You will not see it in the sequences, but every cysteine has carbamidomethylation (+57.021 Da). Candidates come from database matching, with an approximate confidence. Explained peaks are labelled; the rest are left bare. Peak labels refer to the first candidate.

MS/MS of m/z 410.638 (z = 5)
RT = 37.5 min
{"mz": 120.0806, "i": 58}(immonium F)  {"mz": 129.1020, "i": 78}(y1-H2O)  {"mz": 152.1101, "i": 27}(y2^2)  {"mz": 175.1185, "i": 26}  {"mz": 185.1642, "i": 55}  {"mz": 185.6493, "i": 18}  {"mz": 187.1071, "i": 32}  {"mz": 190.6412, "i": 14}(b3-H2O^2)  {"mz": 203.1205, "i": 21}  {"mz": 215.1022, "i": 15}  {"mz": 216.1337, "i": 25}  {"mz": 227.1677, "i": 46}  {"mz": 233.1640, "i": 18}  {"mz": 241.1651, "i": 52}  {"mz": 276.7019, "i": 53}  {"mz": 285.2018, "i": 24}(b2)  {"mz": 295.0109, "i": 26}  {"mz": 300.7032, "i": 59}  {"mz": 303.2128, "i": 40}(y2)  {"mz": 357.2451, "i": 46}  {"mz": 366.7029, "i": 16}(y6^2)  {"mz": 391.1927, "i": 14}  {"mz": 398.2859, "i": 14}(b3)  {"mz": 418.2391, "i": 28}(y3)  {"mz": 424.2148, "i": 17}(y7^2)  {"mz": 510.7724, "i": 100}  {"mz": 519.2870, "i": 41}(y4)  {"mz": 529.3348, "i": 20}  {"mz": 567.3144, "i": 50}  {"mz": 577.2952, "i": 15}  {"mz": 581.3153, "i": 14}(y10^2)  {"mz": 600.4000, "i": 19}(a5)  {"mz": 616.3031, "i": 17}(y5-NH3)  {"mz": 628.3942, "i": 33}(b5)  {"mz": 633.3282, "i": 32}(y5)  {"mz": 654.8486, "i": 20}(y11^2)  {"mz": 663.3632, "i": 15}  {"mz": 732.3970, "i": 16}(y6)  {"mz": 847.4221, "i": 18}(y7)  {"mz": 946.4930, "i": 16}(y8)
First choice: RKLMVIFSKVDVNTDRK
Est. probability: 0.99
Calculated monoisotopic mass: 2048.1565 Da | Share of listed intensity explained: 43% | From protein: 45 kDa calcium-binding protein (SDF4, Q9BRK5) | Position in protein: 101-117 | Precursor neutral mass: 2048.154 Da

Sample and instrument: Biological source: Homo sapiens. enzyme=trypsin. MS2 fragmentation method: HCD.